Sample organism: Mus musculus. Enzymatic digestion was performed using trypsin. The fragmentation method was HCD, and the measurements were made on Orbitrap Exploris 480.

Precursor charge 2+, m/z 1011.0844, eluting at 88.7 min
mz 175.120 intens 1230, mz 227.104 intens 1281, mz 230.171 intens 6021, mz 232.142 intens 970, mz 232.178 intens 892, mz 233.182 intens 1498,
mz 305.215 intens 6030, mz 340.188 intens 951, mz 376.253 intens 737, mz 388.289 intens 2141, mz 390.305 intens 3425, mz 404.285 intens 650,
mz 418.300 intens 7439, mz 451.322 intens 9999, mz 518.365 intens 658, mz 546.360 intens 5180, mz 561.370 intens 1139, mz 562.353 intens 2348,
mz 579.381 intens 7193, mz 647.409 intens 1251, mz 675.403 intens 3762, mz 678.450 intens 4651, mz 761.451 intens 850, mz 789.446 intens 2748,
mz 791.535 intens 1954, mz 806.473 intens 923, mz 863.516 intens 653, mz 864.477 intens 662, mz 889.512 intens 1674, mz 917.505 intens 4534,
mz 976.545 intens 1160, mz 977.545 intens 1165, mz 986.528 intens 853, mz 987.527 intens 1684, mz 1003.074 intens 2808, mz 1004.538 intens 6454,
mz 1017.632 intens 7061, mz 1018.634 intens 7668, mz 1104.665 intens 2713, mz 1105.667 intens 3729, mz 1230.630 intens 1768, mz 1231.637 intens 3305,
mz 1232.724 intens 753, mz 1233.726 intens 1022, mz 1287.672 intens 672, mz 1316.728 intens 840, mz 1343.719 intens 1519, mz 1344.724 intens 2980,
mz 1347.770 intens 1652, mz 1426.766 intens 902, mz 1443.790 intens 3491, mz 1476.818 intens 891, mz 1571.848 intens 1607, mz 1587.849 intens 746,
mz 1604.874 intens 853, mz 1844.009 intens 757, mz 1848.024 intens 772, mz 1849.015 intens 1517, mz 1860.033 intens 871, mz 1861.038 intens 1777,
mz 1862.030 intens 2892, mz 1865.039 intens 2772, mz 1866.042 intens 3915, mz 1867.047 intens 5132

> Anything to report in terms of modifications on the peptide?
Reportable modification: yes; a TMTpro tag on the N-terminus and a TMTpro tag on K12.

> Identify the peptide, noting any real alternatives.
[+304.2071]-LQENQSPELVQK[+304.2071] - 0.99

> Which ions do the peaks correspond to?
{"y1": 451.322, "y6+i": 1018.634, "b1": 418.300, "y2": 579.381, "y6": 1017.632, "b6": 1004.538, "intact tag": 305.215, "b2": 546.360, "y3": 678.450, "b5": 917.505, "b3": 675.403, "y7+i": 1105.667, "a1": 390.305, "b4": 789.446, "y7": 1104.665, "y2-NH3": 562.353, "y4": 791.535, "b8": 1230.630, "a5": 889.512, "b9": 1343.719, "internal-PE": 227.104, "a3": 647.409, "a6+i": 977.545, "a6": 976.545, "y2-H2O": 561.370, "y8+i": 1233.726, "internal-PEL": 340.188, "b6-H2O": 986.528, "a4": 761.451, "y8": 1232.724, "a2": 518.365}

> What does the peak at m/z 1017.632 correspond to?
The annotation at m/z 1017.632 is y6, which stands for the last 6 residues (PELVQK), charge 1+.

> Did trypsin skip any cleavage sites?
No.